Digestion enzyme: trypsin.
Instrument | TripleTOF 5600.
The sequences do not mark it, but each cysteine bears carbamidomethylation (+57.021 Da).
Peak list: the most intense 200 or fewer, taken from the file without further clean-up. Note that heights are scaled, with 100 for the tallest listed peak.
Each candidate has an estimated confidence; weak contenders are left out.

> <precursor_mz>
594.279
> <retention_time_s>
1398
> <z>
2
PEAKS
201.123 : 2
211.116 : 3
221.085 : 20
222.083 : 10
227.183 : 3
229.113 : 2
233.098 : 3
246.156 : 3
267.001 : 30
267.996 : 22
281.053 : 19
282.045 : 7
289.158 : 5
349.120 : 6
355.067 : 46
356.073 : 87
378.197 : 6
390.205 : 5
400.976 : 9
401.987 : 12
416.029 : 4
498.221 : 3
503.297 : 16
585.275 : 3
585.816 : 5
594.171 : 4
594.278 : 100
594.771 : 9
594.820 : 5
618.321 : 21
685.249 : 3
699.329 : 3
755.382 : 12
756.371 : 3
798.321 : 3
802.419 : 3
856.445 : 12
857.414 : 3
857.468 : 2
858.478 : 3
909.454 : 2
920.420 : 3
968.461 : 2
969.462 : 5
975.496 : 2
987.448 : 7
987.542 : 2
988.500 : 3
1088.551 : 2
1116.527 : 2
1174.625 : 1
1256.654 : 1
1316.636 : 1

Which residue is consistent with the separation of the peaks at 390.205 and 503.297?
Measured gap 113.092 versus residue mass 113.084: a match to leucine or isoleucine (L/I).

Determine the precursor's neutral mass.
Computed: 1186.543 Da. Method: (m/z − 1.00728) × 2.

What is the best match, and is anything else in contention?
{"AEMTHDITGGR": "99%"}

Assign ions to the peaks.
y3 +GGR = 289.158 | y4 +T = 390.205 | y5 +I = 503.297 | y6 +D = 618.321 | y7 +H = 755.382 | y7²⁺ = 378.197 | y9 +MT = 987.448 | y10 +E = 1116.527 | b6 = 685.249 | y9-H2O = 969.462 | b10-H2O²⁺ = 498.221 | prec-H2O²⁺ = 585.275 | prec²⁺ = 594.278

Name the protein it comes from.
Ig-like domain-containing protein (LOC110520565, A0A8K9V1L5), residues 89 to 99; it is shared, with other genes numbering 1.

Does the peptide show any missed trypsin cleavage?
None present.